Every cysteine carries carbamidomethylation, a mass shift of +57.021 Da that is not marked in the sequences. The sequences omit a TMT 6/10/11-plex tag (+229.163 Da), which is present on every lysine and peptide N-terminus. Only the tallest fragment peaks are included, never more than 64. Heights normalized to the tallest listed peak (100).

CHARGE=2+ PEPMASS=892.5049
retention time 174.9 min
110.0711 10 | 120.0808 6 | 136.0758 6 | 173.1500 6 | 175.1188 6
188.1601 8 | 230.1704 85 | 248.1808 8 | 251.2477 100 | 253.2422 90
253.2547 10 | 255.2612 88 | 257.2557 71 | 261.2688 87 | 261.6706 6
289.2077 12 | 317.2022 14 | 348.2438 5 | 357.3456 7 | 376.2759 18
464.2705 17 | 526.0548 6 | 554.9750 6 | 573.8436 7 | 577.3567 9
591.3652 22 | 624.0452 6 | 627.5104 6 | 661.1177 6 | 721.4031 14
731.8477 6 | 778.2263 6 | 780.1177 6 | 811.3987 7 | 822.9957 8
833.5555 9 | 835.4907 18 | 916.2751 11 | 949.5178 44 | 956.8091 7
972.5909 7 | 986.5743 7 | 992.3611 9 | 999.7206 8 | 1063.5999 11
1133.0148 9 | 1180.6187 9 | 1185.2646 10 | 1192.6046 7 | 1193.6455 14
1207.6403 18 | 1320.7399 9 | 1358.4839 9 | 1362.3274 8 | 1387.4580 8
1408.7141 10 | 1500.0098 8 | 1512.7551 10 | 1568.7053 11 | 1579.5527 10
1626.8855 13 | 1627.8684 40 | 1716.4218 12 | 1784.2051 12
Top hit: SFISGLDLMSQK (0.99)
PTMs: only the fixed ones
Elemental formula: C74[13C]8H136N16[15N]2O23S
Monoisotopic mass: 1782.9956 Da
Precursor mass error: -0.2 ppm
Backbone bonds with an ion: 7 of 11
Protein: Dynein heavy chain, axonemal (MGAL_10B002920, A0A8B6BVQ6)
Marked peaks:
mz,ion
376.2759,y1
591.3652,y3
835.4907,y5
1063.5999,y7
1320.7399,y10
317.2022,b1
464.2705,b2
577.3567,b3
721.4031,b5
949.5178,b7
1193.6455,b9
289.2077,a1
120.0808,immonium F
230.1704,tag ion

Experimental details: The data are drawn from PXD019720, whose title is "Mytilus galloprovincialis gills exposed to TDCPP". The material is from Mytilus galloprovincialis. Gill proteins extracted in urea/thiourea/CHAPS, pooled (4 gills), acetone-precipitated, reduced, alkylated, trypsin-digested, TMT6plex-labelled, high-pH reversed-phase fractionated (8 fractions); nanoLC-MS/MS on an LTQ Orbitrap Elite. Sample details: run type: fraction series; material: gills; mixed conditions: control, solvent control (acetone) and TDCPP 10 µg/L at 7 and 28 days; extract: high pH reversed-phase peptide fraction; fraction: fraction 7. Cleaved with trypsin. The instrument in this experiment was LTQ Orbitrap Elite.